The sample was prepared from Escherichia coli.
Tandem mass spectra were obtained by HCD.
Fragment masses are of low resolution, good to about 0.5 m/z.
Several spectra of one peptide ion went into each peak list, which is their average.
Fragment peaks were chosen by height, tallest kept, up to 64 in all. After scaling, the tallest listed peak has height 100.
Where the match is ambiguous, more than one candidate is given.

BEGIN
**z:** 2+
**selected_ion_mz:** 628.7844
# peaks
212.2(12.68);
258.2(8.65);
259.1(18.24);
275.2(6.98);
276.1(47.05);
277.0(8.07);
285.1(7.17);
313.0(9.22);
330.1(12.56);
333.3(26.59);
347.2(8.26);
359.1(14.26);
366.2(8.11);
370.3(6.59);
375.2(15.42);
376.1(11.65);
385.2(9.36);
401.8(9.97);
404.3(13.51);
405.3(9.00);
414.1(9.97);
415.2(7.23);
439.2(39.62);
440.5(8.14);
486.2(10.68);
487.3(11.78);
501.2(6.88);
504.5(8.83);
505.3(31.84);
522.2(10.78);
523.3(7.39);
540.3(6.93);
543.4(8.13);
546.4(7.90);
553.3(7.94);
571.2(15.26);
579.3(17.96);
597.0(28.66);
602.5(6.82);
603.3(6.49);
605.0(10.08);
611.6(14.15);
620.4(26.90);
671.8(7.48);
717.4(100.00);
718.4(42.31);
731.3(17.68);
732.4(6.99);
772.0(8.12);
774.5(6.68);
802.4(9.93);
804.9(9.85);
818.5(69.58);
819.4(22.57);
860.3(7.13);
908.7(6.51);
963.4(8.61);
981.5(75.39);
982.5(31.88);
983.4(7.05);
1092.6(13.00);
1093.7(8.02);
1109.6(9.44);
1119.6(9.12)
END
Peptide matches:
1. M[Oxidation]QYTPDTAWK (confidence 0.99)
Modified residues: oxidation on M1
Calculated mass: 1255.5543 Da
Share of listed intensity explained: 57%
Backbone bonds with an ion: 7 of 9
Protein's organism: Escherichia coli
Order taken from the database: P5-D6, W9-K10
Explained peaks: b2-H2O 258.2, b2-NH3 259.1, b2 276.1, y2 333.3, y6 2+ 359.1, y3 404.3, b3 439.2, y4-H2O 487.3, y4 505.3, b4-H2O 522.2, b4 540.3, y9-H2O 2+ 546.4, y6 717.4, y6 isotope 718.4, y7 818.5, y7 isotope 819.4, y8 981.5, y8 isotope 982.5, y9-NH3 or b9-H2O 1092.6, y9 1109.6